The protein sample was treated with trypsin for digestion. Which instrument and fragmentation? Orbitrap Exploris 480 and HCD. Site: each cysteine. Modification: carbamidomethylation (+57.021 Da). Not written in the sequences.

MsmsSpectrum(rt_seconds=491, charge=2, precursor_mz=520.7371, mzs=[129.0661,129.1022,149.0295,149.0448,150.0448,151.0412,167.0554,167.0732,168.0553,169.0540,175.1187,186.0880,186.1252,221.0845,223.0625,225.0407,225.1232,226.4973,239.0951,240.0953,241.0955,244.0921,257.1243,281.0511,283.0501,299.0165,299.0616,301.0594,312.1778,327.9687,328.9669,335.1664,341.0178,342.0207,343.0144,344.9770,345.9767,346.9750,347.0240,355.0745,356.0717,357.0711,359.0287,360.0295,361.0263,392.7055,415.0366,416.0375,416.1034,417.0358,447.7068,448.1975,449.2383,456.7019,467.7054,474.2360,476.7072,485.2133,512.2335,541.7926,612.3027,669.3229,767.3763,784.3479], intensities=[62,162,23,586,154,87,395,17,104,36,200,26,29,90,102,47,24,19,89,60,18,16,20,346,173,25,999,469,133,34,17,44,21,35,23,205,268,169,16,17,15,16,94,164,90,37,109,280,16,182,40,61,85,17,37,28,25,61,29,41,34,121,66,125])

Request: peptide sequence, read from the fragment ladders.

The neutral mass of the precursor (m/z 520.7371, 2+) is 1039.460 Da.

The y-ion series, read from the C-terminus, with a start of 19.018 (water plus a proton):
y1 175.1187: +156.1009 = R
y2 312.1778: +137.0591 = H
y3 449.2383: +137.0605 = H
y4 612.3027: +163.0644 = Y
y5 669.3229: +57.0202 = G
y6 784.3479: +115.0250 = D
Subtracting the last y ion from MH+: 256.12 = a gap consistent with Q + Q

b ions: N-terminus first, starting mass one proton (1.007):
b? 129.0661: +128.0588 = a gap consistent with Q, or A + G
b? 257.1243: +128.0582 = Q

From these steps alone: [128.0588]QDGYHHR.

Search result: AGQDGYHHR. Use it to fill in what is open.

Gap 128.0588 -> AG (128.059)
Peptide mass: 1039.458 Da (calculated).

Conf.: secure, 99%
Peak assignments: 129.0661 b2, 175.1187 y1, 240.0953 b3-NH3, 257.1243 b3, 312.1778 y2, 335.1664 y5++, 447.7068 y7-H2O++, 448.1975 y7-NH3++, 449.2383 y3, 456.7019 y7++, 476.7072 y8-NH3++, 485.2133 y8++, 612.3027 y4, 669.3229 y5, 784.3479 y6